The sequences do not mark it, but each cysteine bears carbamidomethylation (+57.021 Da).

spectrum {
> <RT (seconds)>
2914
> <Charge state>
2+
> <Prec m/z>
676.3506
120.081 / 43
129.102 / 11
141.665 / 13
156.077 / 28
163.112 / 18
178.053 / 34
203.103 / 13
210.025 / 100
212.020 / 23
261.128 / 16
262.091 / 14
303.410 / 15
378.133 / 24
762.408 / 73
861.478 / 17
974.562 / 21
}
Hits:
1. TEM[+15.9949]IVPETFIR - 80%
Peak assignments:
120.08,immonium F
203.10,a2
261.13,int. M[+15.9949]I
378.13,b3
762.41,y6
861.48,y7
974.56,y8

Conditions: The protease used was trypsin. Measured on Q Exactive (HCD).